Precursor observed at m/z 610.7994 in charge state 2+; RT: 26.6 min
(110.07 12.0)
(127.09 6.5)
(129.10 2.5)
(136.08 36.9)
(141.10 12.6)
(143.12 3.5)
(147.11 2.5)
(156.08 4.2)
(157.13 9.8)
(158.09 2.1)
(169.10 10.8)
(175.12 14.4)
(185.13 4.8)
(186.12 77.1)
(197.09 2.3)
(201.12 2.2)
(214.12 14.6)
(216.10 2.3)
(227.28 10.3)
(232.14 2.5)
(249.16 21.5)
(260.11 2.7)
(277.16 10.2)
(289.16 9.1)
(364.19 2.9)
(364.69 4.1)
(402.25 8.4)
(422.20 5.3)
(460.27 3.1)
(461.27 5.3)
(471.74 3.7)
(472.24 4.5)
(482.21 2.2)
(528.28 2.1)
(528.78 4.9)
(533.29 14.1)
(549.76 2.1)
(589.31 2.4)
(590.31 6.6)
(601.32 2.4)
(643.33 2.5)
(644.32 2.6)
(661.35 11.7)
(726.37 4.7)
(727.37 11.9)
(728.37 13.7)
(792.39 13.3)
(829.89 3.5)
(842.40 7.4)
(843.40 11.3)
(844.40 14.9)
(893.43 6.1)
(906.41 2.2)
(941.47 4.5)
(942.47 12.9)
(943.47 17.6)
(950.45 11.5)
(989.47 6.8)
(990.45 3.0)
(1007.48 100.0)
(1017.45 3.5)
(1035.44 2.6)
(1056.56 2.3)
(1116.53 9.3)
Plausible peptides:
1. NVGGTMQMLGGR 99%
Modified residues: none; Bonds covered: 10 of 11; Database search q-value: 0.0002; Precursor neutral mass: 1219.584 Da; Termini: one end was not made by the enzyme; Order not shown by the fragments: N1-V2
Annotation: 158.09: y1-NH3; 175.12: y1; 186.12: a2; 197.09: b2-NH3; 214.12: b2; 216.10: int GGT; 232.14: y2; 260.11: int MQ; 289.16: y3; 402.25: y4; 533.29: y5; 644.32: y6-NH3; 661.35: y6; 792.39: y7; 893.43: y8; 950.45: y9; 990.45: y10-NH3; 1007.48: y10

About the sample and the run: The peptides come from proteins digested with trypsin. The fragmentation method was HCD.